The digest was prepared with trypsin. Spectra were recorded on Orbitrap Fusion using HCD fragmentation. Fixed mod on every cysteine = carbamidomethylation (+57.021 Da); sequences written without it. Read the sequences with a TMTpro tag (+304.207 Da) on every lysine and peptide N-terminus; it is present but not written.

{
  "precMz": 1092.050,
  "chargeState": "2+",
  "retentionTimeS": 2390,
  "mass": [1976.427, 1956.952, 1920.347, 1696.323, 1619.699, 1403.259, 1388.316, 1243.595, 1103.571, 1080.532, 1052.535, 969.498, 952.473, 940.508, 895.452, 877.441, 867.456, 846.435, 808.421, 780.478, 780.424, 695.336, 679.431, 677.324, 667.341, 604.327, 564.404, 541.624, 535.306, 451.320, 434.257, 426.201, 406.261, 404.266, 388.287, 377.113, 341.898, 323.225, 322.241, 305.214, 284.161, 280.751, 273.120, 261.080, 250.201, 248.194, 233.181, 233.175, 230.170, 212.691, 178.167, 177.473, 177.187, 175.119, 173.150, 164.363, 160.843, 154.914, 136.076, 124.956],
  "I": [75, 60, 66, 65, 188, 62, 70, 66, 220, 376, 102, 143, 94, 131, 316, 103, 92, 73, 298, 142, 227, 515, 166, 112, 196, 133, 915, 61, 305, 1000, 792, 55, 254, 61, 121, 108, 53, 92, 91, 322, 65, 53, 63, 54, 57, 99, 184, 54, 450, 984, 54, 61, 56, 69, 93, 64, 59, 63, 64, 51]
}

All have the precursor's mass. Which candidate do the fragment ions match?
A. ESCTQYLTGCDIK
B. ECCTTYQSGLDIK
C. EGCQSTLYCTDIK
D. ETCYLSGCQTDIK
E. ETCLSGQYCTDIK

Answer E: ETCLSGQYCTDIK. Count the b and y ions that match: 5 for A, 5 for B, 10 for C, 8 for D and 15 for E.

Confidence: 0.99
Explained peaks:
immonium Y: 136.076
int(SGQ): 273.120
tag ion: 305.214
int(CTD): 377.113
a1: 406.261
b1: 434.257
y1: 451.320
b2: 535.306
y2: 564.404
a3: 667.341
b3-18: 677.324
y3: 679.431
b3: 695.336
a4: 780.424
y4: 780.478
b4: 808.421
a5: 867.456
b5-18: 877.441
b5: 895.452
y5: 940.508
b6: 952.473
a7: 1052.535
b7: 1080.532
y6: 1103.571
b8: 1243.595
b11: 1619.699